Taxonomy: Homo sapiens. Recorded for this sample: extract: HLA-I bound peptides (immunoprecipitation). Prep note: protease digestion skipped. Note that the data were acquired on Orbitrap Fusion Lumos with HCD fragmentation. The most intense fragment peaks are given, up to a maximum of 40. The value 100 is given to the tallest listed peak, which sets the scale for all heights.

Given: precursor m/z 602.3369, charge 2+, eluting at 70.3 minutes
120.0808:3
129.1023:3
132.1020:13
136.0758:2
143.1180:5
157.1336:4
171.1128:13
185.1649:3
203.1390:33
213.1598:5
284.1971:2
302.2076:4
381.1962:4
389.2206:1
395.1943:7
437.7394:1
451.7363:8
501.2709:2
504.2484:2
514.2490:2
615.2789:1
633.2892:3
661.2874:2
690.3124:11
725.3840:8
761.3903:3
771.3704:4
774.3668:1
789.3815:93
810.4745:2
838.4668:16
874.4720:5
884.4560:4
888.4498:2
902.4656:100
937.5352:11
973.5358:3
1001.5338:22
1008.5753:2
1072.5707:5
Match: KM(+15.99)LDEGVIVAL
Estimated confidence: 0.99
Chemical formula: C53H94N12O17S | Share of listed intensity explained: 94% | Bonds covered: 8 of 10 | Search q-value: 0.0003 | Organism: Homo sapiens
Fragment ions: b8 at 902.4656; b7 at 789.3815; y2 at 203.1390; b9 at 1001.5338; b8-CH4SO at 838.4668; y1 at 132.1020; internal-VA at 171.1128; b6 at 690.3124; b9-CH4SO at 937.5352; b8++ at 451.7363; b7-CH4SO at 725.3840; b7++ at 395.1943; a8 at 874.4720; b10 at 1072.5707; internal-VI at 213.1598; internal-VA-CO at 143.1180; b7-H2O at 771.3704; b8-H2O at 884.4560; y3 at 302.2076; internal-VI-CO at 185.1649; a9 at 973.5358; a7 at 761.3903; b5 at 633.2892; b9++ at 501.2709; b10-CH4SO at 1008.5753; b4 at 504.2484; y3-H2O at 284.1971; b3 at 389.2206; b5-H2O at 615.2789